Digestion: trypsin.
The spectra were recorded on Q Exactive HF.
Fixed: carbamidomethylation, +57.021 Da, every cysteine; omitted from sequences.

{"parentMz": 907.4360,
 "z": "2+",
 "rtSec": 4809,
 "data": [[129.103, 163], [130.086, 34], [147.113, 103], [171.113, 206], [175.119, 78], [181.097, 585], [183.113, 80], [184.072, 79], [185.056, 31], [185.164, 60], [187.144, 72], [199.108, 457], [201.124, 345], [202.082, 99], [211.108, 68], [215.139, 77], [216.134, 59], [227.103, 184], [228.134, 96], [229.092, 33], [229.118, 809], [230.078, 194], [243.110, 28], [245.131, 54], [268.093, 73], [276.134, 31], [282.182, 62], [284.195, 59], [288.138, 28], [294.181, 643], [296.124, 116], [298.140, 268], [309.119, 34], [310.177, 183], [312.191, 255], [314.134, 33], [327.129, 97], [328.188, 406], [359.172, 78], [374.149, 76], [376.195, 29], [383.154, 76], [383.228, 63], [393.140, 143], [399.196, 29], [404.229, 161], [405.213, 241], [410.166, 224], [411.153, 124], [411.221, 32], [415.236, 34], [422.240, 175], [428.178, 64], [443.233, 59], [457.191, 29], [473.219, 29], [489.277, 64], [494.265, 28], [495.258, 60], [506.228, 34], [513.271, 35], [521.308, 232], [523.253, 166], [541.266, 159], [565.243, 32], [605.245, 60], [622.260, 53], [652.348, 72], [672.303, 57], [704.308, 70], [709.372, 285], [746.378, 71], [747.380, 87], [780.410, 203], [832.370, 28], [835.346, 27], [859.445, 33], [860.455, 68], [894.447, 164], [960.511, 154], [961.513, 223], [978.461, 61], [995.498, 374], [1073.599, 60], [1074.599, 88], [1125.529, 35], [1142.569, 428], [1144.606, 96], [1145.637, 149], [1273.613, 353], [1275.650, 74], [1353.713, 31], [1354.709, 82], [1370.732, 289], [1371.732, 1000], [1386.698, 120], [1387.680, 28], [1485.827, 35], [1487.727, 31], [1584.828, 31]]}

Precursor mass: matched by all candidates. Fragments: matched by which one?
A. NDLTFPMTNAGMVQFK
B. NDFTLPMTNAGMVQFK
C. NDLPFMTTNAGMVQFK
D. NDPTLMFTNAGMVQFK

Best fit: D

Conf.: 99%
Assigned peaks:
y1-H2O	129.10
y1-NH3	130.09
y1	147.11
a2	202.08
b2	230.08
int NAG	243.11
int GMV	288.14
y2	294.18
int DPT-H2O	296.12
b3-H2O	309.12
int PTL	312.19
int DPT	314.13
b3	327.13
int NAGM	374.15
y3-H2O	404.23
y3-NH3	405.21
b4-H2O	410.17
b4-NH3	411.15
y3	422.24
b4	428.18
int PTLM	443.23
a5	513.27
y4	521.31
b5-H2O	523.25
b5	541.27
y5	652.35
b6	672.30
y6	709.37
y7	780.41
y8	894.45
y9-NH3	978.46
y9	995.50
y10-NH3	1125.53
y10	1142.57
y11	1273.61
y12	1386.70
y13	1487.73
Likely co-fragmented peptide: EVVIPEAITIQELSNR (2+, m/z 906.00): y1 175.12, b2 229.12, b3 328.19, y3 376.20, y4 489.28, y6 746.38, y8 960.51, y9 1073.60, y12 1370.73